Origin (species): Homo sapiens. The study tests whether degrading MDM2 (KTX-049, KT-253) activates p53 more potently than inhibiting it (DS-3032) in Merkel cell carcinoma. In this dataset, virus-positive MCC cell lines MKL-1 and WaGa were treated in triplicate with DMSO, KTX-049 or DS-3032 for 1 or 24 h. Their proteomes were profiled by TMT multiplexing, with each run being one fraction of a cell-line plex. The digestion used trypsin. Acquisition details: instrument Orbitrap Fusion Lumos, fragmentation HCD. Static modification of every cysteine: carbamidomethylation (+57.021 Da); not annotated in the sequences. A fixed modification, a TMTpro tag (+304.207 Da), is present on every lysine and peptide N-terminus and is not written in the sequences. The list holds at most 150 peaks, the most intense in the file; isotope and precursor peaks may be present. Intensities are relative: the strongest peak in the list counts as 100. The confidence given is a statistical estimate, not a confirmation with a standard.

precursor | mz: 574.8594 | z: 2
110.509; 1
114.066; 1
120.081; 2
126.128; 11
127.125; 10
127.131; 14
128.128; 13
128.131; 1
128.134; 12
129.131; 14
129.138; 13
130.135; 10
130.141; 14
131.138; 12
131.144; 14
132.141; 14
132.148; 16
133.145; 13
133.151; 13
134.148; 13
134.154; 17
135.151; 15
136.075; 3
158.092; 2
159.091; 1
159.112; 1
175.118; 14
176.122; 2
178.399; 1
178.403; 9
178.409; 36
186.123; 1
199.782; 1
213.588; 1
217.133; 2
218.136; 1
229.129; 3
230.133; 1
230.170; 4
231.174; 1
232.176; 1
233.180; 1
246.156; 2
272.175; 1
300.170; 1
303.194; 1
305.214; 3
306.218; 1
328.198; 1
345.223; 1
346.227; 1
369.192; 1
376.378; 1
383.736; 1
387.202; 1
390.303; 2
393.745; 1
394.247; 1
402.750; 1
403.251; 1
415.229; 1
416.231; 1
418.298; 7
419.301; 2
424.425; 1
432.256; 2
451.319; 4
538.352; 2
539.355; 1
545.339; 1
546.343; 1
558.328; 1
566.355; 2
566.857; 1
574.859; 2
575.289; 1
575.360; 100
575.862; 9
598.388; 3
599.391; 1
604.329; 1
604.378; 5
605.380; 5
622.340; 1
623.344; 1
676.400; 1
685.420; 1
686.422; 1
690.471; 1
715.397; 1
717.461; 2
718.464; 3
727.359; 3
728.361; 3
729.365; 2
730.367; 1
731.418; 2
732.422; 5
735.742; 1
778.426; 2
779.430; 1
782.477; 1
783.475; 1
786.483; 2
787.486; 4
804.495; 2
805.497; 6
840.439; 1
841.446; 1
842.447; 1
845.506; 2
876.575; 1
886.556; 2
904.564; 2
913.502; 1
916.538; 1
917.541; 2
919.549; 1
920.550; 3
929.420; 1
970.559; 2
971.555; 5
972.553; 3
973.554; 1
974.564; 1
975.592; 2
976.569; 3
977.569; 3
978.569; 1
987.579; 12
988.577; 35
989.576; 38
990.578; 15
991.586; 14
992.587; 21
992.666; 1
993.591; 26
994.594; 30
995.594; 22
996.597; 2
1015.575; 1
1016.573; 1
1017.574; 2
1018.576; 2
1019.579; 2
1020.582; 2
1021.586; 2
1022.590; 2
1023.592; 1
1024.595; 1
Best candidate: LWISVAR
Estimated probability: 90%
Not ruled out: none
Mods: only the fixed ones
Molecular formula: C48[13C]7H90N12[15N]2O12
Precursor error: +0.4 ppm
Backbone bonds with an ion: 6 of 6
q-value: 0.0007
Taxon: Homo sapiens
Measured neutral mass: 1147.704 Da
Stretches of unproven order: none
Annotated peaks: reporter = 126.128 | reporter = 127.125 | reporter = 127.131 | reporter = 128.128 | reporter = 128.131 | reporter = 128.134 | reporter = 129.131 | reporter = 129.138 | reporter = 130.135 | reporter = 130.141 | reporter = 131.138 | reporter = 131.144 | reporter = 132.141 | reporter = 132.148 | reporter = 133.145 | reporter = 133.151 | reporter = 134.148 | reporter = 134.154 | reporter = 135.151 | y1-17 = 158.092 | immonium W = 159.091 | y1 = 175.118 | y1 iso1 = 176.122 | y2-17 = 229.129 | y2-17 iso1 = 230.133 | y2 = 246.156 | intact tag = 305.214 | intact tag iso1 = 306.218 | y3-17 = 328.198 | y3 = 345.223 | a1 = 390.303 | y4-17 = 415.229 | b1 = 418.298 | b1 iso1 = 419.301 | y4 = 432.256 | y5 = 545.339 | y5 iso1 = 546.343 | prec^2+ = 574.859 | b2 = 604.378 | b3 = 717.461 | y6 = 731.418 | b4-18 = 786.483 | b4 = 804.495